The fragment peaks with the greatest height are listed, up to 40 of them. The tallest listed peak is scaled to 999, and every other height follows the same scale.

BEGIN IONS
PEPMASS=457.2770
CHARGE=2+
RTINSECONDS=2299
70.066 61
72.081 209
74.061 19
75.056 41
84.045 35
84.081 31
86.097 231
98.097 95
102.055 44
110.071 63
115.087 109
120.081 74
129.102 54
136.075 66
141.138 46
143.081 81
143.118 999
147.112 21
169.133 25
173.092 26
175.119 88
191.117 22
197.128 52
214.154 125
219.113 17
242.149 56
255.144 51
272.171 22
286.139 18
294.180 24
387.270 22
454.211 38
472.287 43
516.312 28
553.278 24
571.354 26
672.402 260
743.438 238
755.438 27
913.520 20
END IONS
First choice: [Carbamidomethyl]-IAGVEVLR
Probability: 0.85
Mods: carbamidomethylation on the N-terminus
Chemical formula: C40H72N12O12
Monoisotopic mass: 912.5393 Da
Precursor error: +0.2 ppm
Matched intensity: 67%
Bonds covered: 5 of 7
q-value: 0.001
Source protein: Chaperone protein dnaK (dnaK, A0T0H7)
Position in protein: 160-167
Neutral mass: 912.539 Da
Fragment assignments:
- 72.08: immonium V
- 84.05: immonium E-H2O
- 86.10: immonium L/I
- 102.06: immonium E
- 143.12: a1
- 175.12: y1
- 214.15: a2
- 242.15: b2
- 286.14: int GVE
- 387.27: y3
- 516.31: y4
- 672.40: y6
- 743.44: y7

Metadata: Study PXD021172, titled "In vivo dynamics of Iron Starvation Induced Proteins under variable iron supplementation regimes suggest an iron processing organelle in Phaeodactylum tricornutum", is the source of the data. The sample comes from Phaeodactylum tricornutum. Sample details: material: cells. Proteins were subjected to digestion with trypsin. Acquired on Q Exactive Plus.